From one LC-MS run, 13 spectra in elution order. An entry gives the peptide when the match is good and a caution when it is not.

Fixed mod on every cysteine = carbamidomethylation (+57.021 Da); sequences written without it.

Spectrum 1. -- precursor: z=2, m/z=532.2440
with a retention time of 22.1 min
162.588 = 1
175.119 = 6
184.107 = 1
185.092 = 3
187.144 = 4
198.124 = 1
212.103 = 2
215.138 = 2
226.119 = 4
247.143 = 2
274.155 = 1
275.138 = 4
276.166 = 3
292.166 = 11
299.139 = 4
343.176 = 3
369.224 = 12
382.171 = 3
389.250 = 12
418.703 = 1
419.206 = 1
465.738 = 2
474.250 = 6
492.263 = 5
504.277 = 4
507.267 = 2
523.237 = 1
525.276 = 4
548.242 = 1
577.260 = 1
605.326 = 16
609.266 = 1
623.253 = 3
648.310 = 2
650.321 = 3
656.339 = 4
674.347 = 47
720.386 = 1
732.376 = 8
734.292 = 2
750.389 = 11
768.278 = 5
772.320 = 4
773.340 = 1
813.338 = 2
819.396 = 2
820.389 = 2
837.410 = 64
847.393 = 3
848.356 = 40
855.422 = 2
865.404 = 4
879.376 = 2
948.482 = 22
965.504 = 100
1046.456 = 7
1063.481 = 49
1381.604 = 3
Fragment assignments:
175.119 y1
274.155 b2-H2O
275.138 b2-NH3
276.166 y2
292.166 b2
389.250 y3
419.206 y7-H3PO4²⁺
504.277 y4
523.237 p-H2O²⁺
577.260 b5-H3PO4
605.326 y5
674.347 y6-H3PO4
772.320 y6
837.410 y7-H3PO4
1063.481 p
Proposed peptide: KYS[Phospho]TDLTR
Posterior probability: 99%
Alternatives: -
Theoretical neutral mass: 1062.4747 Da | Error: -1.2 ppm

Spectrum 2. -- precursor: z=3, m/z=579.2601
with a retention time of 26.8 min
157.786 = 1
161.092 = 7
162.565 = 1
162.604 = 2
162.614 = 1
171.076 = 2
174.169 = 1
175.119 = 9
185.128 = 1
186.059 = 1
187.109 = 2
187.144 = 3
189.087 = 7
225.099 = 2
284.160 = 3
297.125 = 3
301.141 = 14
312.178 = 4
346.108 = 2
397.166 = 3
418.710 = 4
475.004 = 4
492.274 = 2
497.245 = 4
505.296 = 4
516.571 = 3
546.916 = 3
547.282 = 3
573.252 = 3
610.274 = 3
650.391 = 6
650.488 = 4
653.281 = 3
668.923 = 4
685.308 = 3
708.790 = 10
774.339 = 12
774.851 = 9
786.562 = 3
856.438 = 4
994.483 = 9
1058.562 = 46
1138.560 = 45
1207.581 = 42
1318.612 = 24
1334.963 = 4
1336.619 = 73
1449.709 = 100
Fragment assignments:
161.092 a2
171.076 b2-H2O
175.119 y1
189.087 b2
284.160 b3-H2O
312.178 y2
573.252 p-H2O³⁺
653.281 y10²⁺
774.339 y12²⁺
1138.560 y9
1207.581 y10-H3PO4
1336.619 y11-H3PO4
1449.709 y12-H3PO4
Proposed peptide: STLES[Phospho]PSRLDEEHR
Posterior probability: 85%
Alternatives: another sequence or form (15%)
Theoretical neutral mass: 1734.7574 Da | Error: +0.6 ppm

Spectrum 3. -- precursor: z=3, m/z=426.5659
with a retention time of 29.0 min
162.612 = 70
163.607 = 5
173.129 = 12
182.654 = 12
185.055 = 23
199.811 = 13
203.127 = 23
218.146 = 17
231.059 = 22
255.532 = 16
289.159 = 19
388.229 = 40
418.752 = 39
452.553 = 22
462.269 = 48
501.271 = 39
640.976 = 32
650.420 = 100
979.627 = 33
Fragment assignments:
203.127 b3²⁺
289.159 y2
388.229 y3
501.271 y8²⁺
Proposed peptide: YLKEELNVNR
Posterior probability: 65%
Alternatives: another sequence or form (35%)

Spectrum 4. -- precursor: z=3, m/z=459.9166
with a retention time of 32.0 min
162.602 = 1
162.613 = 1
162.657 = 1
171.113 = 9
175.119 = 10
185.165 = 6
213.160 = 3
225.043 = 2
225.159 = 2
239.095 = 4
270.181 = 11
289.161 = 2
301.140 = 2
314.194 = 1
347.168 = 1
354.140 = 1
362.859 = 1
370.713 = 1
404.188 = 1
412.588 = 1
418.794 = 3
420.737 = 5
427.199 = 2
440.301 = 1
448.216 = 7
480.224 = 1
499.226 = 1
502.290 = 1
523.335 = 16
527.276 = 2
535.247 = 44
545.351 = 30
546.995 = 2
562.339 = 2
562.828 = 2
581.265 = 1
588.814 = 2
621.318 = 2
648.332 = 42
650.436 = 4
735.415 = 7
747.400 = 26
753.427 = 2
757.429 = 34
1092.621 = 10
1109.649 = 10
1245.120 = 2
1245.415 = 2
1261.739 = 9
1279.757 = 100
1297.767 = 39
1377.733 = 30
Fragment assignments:
171.113 b2
175.119 y1
314.194 y2-NH3
420.737 y7-H3PO4²⁺
440.301 b4
523.335 b5-H3PO4
545.351 y4
621.318 b5
735.415 b7-H3PO4
757.429 y6
1109.649 y9-H3PO4
1377.733 p
Proposed peptide: GILRT[Phospho]PDTIRR
Posterior probability: 85%
Alternatives: another sequence or form (15%)
Theoretical neutral mass: 1376.7289 Da | Error: -0.7 ppm

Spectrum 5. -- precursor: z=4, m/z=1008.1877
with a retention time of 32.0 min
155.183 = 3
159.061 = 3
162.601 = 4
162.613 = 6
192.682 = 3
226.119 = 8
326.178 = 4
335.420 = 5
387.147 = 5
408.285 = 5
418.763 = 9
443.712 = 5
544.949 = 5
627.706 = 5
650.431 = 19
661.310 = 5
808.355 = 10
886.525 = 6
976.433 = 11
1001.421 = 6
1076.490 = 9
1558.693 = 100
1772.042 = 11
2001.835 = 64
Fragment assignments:
976.433 y10
1001.421 b9
Proposed peptide: GQS[Phospho]VHEPSVLS[Phospho]PIM[Oxidation]AENRQPNPPDEAPAGAAETDGER
Posterior probability: 15%
Alternatives: GQSVHEPS[Phospho]VLS[Phospho]PIM[Oxidation]AENRQPNPPDEAPAGAAETDGER (10%); another sequence or form (75%)
Same sequence; the site is what is uncertain.

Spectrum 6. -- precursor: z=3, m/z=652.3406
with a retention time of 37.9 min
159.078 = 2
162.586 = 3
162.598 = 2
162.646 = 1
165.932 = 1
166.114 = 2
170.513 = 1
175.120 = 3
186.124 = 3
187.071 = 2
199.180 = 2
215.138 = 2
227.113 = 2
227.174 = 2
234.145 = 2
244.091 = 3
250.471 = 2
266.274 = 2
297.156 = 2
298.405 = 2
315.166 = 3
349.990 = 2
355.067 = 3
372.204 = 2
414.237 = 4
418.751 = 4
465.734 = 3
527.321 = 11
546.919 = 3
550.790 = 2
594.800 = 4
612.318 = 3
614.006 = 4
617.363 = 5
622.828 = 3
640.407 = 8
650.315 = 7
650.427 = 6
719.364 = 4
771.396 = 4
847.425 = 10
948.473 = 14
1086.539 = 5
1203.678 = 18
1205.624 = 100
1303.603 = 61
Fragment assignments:
186.124 b2
297.156 b3-H2O
315.166 b3
414.237 b4
527.321 b5
617.363 y6
640.407 b6
771.396 y14²⁺
Proposed peptide: GKEVIIITTDTS[Phospho]PSGTKK
Posterior probability: 55%
Alternatives: GKEVIIIT[Phospho]TDTSPSGTKK (10%); GKEVIIITT[Phospho]DTSPSGTKK (10%); GKEVIIITTDT[Phospho]SPSGTKK (10%)
Same sequence; the site is what is uncertain.

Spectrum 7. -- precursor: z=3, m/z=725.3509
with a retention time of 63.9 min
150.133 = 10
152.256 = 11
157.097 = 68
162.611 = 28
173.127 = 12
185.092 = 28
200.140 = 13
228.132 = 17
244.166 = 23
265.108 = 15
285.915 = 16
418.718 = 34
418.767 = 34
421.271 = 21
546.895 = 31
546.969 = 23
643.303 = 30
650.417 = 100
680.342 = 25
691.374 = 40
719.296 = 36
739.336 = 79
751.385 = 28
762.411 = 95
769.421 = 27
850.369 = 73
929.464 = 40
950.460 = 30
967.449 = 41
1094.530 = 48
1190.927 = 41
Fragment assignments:
157.097 a2
185.092 b2
244.166 y2
739.336 y6
769.421 y7-H3PO4
850.369 y7-NH3
967.449 b9
1094.530 y9
Proposed peptide: SPPPKEDESLNIQNSLT[Phospho]PK
Posterior probability: 80%
Alternatives: SPPPKEDESLNIQNS[Phospho]LTPK (10%)
Same sequence; the site is what is uncertain.

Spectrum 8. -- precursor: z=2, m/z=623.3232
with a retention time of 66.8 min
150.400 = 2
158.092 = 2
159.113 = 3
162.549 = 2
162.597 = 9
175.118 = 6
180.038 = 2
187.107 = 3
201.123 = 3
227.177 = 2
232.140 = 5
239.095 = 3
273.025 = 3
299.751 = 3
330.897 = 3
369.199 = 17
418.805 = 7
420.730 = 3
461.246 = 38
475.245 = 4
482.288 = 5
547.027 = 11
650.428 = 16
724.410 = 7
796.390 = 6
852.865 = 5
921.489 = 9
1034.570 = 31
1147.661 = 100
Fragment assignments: nothing assigned
Proposed peptide: no reliable match

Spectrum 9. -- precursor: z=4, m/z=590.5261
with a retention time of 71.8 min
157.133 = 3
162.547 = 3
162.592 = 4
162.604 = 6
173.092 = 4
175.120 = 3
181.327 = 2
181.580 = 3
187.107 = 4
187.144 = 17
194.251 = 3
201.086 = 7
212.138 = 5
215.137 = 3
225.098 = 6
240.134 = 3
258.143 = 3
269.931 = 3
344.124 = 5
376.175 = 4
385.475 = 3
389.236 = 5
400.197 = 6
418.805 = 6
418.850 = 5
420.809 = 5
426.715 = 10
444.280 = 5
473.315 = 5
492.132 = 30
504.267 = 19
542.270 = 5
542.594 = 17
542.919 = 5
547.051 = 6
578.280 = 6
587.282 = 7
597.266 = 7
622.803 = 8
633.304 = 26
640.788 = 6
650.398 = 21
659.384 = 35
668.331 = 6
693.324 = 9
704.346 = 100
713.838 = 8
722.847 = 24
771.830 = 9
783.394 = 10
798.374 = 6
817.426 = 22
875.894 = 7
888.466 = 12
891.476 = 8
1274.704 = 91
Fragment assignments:
173.092 internal EA-CO
201.086 internal EA
225.098 b2
258.143 y2-H2O
389.236 y3
504.267 y4
542.594 y14³⁺
587.282 b11-H3PO4²⁺
597.266 b6
622.803 b12-H3PO4²⁺
633.304 y5
704.346 y6
722.847 b14-H3PO4²⁺
771.830 b14²⁺
817.426 y7
888.466 y8
Proposed peptide: HSSLGDHKS[Phospho]LEAEALAEDIEK
Posterior probability: 95%
Alternatives: HSS[Phospho]LGDHKSLEAEALAEDIEK (5%)
Same sequence; the site is what is uncertain.
Theoretical neutral mass: 2358.0741 Da | Error: +0.5 ppm

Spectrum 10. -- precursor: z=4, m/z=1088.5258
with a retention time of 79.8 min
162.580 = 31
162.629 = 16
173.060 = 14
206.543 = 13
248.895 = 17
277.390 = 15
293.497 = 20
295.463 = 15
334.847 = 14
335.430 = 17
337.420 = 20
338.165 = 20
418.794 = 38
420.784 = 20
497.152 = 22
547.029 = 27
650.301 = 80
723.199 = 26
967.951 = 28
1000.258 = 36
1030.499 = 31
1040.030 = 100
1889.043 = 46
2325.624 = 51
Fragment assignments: nothing assigned
Proposed peptide: unknown

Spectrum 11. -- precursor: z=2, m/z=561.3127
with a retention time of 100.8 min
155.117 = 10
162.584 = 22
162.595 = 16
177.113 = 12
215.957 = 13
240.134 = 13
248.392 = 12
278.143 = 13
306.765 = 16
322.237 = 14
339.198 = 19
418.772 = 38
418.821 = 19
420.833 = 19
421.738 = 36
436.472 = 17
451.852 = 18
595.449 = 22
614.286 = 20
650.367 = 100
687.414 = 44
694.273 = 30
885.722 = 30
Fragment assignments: nothing assigned
Proposed peptide: unassigned

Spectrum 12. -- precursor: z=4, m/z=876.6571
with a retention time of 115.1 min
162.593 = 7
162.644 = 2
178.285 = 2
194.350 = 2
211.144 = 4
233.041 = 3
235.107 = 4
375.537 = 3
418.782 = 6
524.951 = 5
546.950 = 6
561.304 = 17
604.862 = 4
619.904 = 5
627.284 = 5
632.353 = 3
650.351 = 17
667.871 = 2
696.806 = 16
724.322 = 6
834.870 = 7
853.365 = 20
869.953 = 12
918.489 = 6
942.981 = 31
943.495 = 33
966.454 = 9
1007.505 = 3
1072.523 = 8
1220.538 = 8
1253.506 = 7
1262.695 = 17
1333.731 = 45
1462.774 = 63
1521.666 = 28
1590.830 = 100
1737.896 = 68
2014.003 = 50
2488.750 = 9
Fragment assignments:
696.806 b12-H3PO4²⁺
724.322 b6
834.870 b14-H3PO4²⁺
853.365 b7
942.981 y16²⁺
966.454 b8
1007.505 y17²⁺
1262.695 y11
1333.731 y12
1462.774 y13
1521.666 b13-H3PO4
1590.830 y14
1737.896 y15
2014.003 y17
Proposed peptide: SQHEEIELVS[Phospho]EEEFFQEAPAEISRPHVTR
Posterior probability: 90%
Alternatives: -
Theoretical neutral mass: 3502.6042 Da | Error: -1.4 ppm

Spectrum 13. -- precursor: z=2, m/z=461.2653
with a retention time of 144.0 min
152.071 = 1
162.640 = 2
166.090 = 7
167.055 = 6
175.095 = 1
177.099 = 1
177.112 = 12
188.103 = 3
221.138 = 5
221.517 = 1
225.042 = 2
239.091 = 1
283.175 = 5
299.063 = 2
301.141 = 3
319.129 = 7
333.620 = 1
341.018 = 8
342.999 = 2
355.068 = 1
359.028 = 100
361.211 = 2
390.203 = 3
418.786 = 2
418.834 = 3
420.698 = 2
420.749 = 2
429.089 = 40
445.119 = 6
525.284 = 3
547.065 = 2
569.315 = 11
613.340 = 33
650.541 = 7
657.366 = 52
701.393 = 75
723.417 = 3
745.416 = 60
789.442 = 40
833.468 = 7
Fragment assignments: nothing assigned
Proposed peptide: no reliable match

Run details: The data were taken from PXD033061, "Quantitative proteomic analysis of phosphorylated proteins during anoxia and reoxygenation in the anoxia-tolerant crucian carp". The sample was prepared from Carassius carassius. The sample: material: brain; extract: phosphopeptides (TiO2 enrichment). enzyme=trypsin. Instrument for these spectra: Q Exactive.